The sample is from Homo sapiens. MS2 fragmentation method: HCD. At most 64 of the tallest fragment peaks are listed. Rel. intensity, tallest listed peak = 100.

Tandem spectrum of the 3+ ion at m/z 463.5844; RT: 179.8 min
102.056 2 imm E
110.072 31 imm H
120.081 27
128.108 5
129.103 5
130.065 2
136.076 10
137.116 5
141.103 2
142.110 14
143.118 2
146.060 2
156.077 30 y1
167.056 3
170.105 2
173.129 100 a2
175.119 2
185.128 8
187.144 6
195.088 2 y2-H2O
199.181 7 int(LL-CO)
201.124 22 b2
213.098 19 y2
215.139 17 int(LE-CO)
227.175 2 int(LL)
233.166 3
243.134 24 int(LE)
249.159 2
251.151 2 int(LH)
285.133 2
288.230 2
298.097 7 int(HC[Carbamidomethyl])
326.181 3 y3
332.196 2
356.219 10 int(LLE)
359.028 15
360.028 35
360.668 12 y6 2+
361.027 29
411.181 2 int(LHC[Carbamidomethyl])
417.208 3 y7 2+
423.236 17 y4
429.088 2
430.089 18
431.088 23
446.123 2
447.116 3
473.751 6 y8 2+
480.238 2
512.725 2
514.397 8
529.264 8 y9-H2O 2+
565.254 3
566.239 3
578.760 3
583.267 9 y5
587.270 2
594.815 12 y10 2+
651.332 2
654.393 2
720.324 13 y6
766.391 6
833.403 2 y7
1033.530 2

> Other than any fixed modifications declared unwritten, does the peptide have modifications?
Yes, the peptide carries carbamidomethylation on C8.

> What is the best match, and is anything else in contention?
1. SLLELLHC[Carbamidomethyl]PLGH, 99%

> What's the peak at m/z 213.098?
The ion y2 accounts for m/z 213.098: the last 2 residues (GH), charge 1+.

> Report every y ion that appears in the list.
y1, y2, y3, y4, y5, y6, y7, y8 and y10.

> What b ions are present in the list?
b2.